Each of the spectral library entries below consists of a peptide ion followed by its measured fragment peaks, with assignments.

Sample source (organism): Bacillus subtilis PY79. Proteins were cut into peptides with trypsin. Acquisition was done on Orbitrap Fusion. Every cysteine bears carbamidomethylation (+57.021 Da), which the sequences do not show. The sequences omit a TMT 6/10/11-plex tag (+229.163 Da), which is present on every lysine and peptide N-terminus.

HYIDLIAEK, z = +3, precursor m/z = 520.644
1034.6266 106
917.5530 162 y6
871.4897 1537 b5
843.4948 471 a5
825.4844 179
802.5271 102 y5
763.3751 103
761.3724 102
758.4056 10000 b4
757.4044 104
696.2551 438
689.4415 693 y4
686.4260 141
643.3789 618 b3
615.3834 804 a3
576.3572 3755 y3
562.3557 105
558.3470 139 y3-H2O
530.2941 1827 b2
505.3201 1709 y2
502.2993 301 a2
489.3615 118
487.3096 388 y2-H2O
376.2769 2236 y1
367.2303 1670 b1
339.2352 188 a1
313.2448 155
259.2682 3167
248.1815 509
230.1709 1571 whole tag
229.1189 113 ID internal
201.1239 166 ID-CO internal
188.1602 110
176.1601 248
136.0761 871 Imm-Y
120.0808 163
110.0716 275 Imm-H
Reliability: 0.99

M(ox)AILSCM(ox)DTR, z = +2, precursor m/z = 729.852
1379.6770 587
1312.6929 349
1309.6544 298
1300.7581 746
1283.7509 229
1258.6808 282
1236.5730 380
1213.6791 765
1172.5710 4150
1155.5565 597
1119.5392 226 b8-CH4SO
1101.5376 772
1055.5421 2883
1018.5007 1304 y9-CH4SO
1016.4856 420
970.4899 287
947.4625 646 y8-CH4SO
938.5176 231
857.4785 339 b6-CH4SO
839.3057 269
834.3804 562 y7-CH4SO
829.4838 361
798.4412 203
775.3061 269
772.4791 1074
764.4282 200
721.2955 369 y6-CH4SO
720.9487 220
697.8554 648 precursor-CH4SO++
697.4478 867 b5-CH4SO
687.4254 397
674.4133 331 b4
665.8552 5205
659.4318 318
643.8453 207
637.8241 330
623.3284 987
610.4147 1460 b4-CH4SO
608.8891 204
562.3411 262
561.3289 398 b3
497.3302 1747 b3-CH4SO
469.3354 563
448.2444 262 b2
443.3193 476
433.2987 401
384.2457 1245 b2-CH4SO
377.2064 255 b1
376.2768 255
356.2507 254
345.1899 230
315.1777 315
313.2085 528
285.2133 396
276.1675 6304 y2
259.2677 10000
259.1409 612 y2-NH3
232.1411 314
230.1708 3049 whole tag
188.1601 380
176.1601 383
175.1194 899 y1
150.1251 224
150.1107 240
Reliability: 0.99

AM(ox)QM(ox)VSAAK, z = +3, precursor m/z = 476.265
1382.7963 238
845.4408 514 b6-CH4SO
827.4269 640
781.4400 785
757.5245 541
753.4479 309
730.4151 1726
723.3395 3389 b4
714.4379 291
713.3869 532
705.3266 448 b4-H2O
704.4530 1354 y5
666.4170 2434
660.4710 174
659.3410 2791 b4-CH4SO
657.3224 287
641.3292 424
631.3445 503
614.3210 704
613.3497 204
605.3842 6665 y4
595.3427 1465
593.3258 398
587.3740 416 y4-H2O
576.3035 8535 b3
567.3442 303
548.3083 1205 a3
546.3832 429
518.3517 4060 y3
512.3050 2673 b3-CH4SO
484.3099 571
465.2707 4392
463.2738 635
448.2443 5630 b2
447.3142 5728 y2
443.2791 182
401.2722 1394
386.2612 178
384.2456 952 b2-CH4SO
382.7126 176
382.2206 181
376.2767 4119 y1
356.2505 338
325.1981 818
301.2081 1278 b1
280.1420 171
274.6575 624
273.2132 285 a1
259.2638 10000
248.1813 2437
230.1706 3521 whole tag
219.1165 214
195.0766 168
188.1598 294
178.2308 393
176.1599 427
175.1192 280
167.0930 630
159.0766 255 SA internal
155.1182 162
136.0759 344
122.0714 201
110.0714 589
101.0711 522 Imm-Q
Reliability: 0.99

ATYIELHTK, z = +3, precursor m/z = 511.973
1515.8982 785
1468.8706 2783
1358.7701 473
1310.7413 1627
1076.6178 494
1055.6216 422
939.5900 537
920.5317 2032 b6
913.5900 1038
892.5370 508 a6
856.5120 613 y5
838.5011 370 y5-H2O
807.4481 10000 b5
779.4529 1721 a5
758.5361 501
727.4692 745 y4
713.4415 1191
712.4395 447
709.4594 822 y4-H2O
683.4149 746
682.4108 349
678.4050 4897 b4
650.4101 1036 a4
645.4524 1198
614.3848 4651 y3
596.3746 4121 y3-H2O
574.4148 927
565.3206 6953 b3
547.3098 524 b3-H2O
537.3254 1257 a3
534.2689 423
521.2939 386
516.3157 340
495.2361 452
489.9610 549
487.3099 1148
477.3253 7866 y2
475.3460 1573
469.2575 2340
459.3127 558 y2-H2O
458.3021 909
452.2310 509
433.2990 531
402.2565 2148 b2
378.2039 408 TYI internal
376.2771 4531 y1
343.2555 351
305.1620 788
301.2084 724 b1
286.1157 452
265.1193 997 TY internal
259.2666 9014
251.1512 609 LH internal
248.1817 695
239.1147 651 HT internal
237.1242 1675 TY-CO internal
230.1709 3438 whole tag
176.1602 390
175.1194 1667
158.0929 409
136.0761 850 Imm-Y
120.0812 438
110.0716 5327 Imm-H
102.0553 613 Imm-E
Reliability: 0.99